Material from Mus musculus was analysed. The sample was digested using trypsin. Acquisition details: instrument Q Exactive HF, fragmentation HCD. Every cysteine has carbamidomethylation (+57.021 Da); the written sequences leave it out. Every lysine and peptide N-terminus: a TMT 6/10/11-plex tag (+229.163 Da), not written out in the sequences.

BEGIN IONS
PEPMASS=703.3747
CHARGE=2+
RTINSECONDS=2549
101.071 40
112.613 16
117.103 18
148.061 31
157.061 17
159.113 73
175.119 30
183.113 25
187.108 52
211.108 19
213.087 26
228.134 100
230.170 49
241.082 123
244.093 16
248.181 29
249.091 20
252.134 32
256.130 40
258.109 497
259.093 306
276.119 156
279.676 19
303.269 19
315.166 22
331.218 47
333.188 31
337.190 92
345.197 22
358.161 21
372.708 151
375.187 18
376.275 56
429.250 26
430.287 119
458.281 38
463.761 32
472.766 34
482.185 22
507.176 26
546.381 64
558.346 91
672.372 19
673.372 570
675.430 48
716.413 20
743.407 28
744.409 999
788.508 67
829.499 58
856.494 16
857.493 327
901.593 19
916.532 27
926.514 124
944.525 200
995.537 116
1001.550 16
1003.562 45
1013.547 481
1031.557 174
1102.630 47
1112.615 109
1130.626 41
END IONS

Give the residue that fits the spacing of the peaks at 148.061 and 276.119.
The interval measures 128.058 and matches glutamine (Q), residue mass 128.059.

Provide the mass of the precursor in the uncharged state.
Multiplying (m/z − 1.00728) by 2 gives a neutral mass of 1404.735 Da.

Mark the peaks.
imm. Q	101.071
y1+	148.061
int SV-CO	159.113
int SV	187.108
int VQ	228.134
whole tag	230.170
int QD	244.093
y2-H2O+	258.109
y2-NH3+	259.093
y2+	276.119
int SVQ	315.166
b1+	331.218
y3-NH3+	358.161
y3+	375.187
b2+	430.287
b3+	558.346
b4+	673.372
a5+	716.413
b5+	744.409
a6+	829.499
b6+	857.493
a7+	916.532
b7-H2O+	926.514
b7+	944.525
a8+	1003.562
b8-H2O+	1013.547
b8+	1031.557
a9+	1102.630
b9-H2O+	1112.615
b9+	1130.626

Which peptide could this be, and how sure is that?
{"TVQDALSSVQE": "secure, 99%"}

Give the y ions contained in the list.
y1, y2 and y3.